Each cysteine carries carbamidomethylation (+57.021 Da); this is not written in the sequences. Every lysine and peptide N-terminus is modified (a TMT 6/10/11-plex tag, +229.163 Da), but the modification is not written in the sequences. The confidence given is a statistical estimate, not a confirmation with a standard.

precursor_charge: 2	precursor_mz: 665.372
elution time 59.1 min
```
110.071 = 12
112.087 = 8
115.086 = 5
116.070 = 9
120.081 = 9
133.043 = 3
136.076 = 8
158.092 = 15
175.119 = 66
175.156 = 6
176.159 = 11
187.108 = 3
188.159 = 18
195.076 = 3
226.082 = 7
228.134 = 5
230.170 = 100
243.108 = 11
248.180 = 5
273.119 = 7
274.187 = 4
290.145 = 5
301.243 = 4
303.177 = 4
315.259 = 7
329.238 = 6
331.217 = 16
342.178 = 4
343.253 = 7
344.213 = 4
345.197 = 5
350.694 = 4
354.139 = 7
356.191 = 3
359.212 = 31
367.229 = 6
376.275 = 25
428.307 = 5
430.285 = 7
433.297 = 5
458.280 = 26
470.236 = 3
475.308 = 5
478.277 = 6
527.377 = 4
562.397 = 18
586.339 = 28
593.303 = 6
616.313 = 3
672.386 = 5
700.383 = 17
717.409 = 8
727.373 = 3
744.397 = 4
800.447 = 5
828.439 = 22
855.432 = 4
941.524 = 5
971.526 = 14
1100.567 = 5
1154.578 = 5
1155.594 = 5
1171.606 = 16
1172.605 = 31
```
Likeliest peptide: EVQNQLVDR
Chance of being right: 99%
Modified residues: only the fixed ones
Elemental formula: C53[13C]4H97N16[15N]O19
Monoisotopic mass: 1328.7251 Da
Cleavages seen: 8 of 8
Protein match: Protein CIP2A (CIP2A, Q8TCG1)
Location: 789-797
Fragment matches: y1 at 175.119, y2 at 290.145, y6 at 744.397, y8 at 971.526, b1 at 359.212, b2 at 458.280, b3 at 586.339, b4 at 700.383, b5 at 828.439, b6 at 941.524, y1-17 at 158.092, y2-17 at 273.119, y6-17 at 727.373, y7-17 at 855.432, a1 at 331.217, a2 at 430.285, a4 at 672.386, a5 at 800.447, internal VQN at 342.178, internal NQL at 356.191, internal VQNQ at 470.236, immonium R-17 at 112.087, cleaved tag at 230.170

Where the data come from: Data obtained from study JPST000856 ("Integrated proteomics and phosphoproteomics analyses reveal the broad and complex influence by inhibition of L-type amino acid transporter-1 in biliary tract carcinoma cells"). This sample is of Homo sapiens origin. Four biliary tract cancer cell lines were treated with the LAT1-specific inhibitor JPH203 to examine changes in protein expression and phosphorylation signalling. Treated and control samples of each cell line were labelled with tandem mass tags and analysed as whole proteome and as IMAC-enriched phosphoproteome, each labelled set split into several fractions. Conditions of this sample: strain: KKU-213; material: biliary tract cancer cells; extract: whole proteome. The digesting enzyme was trypsin. Recorded on Q Exactive.